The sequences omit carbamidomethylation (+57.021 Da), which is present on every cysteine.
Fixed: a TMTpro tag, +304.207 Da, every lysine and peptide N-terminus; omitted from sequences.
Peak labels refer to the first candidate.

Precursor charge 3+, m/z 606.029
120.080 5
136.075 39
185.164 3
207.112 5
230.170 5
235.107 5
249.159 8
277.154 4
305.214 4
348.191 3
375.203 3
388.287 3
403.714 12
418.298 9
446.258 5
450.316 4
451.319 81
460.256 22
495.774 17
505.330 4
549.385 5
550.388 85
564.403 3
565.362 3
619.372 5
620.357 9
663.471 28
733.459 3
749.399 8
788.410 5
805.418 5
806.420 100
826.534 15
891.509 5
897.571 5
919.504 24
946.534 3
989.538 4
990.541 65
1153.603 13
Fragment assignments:
m/z 136.075: imm(Y)
m/z 207.112: int(AY-CO)
m/z 235.107: int(AY)
m/z 249.159: int(YL-CO)
m/z 277.154: int(YL)
m/z 305.214: whole tag
m/z 348.191: int(IAY)
m/z 418.298: b1+
m/z 451.319: y1+
m/z 505.330: b2+
m/z 550.388: y2+
m/z 620.357: b3+
m/z 663.471: y3+
m/z 749.399: b4+
m/z 788.410: b5-H2O+
m/z 806.420: b5+
m/z 826.534: y4+
m/z 891.509: a6+
m/z 897.571: y5+
m/z 919.504: b6+
m/z 990.541: b7+
m/z 1153.603: b8+
Top hit: ISDEGIAYLVK
Est. probability: 99%
Matched intensity: 83%
Cleavages seen: 10 of 10
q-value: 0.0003
Protein: Replication factor C subunit 4 (RFC4, P35249)
Neutral mass: 1815.065 Da
Residues the ladder does not order: none

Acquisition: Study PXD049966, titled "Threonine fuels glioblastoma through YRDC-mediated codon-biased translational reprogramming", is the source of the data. Origin (species): Homo sapiens. Recorded for this sample: strain: GSC456; material: glioblastoma stem cells; health: glioblastoma; fraction: 04. The enzyme used for digestion was trypsin. Spectra were acquired by HCD fragmentation; the instrument was Orbitrap Fusion Lumos.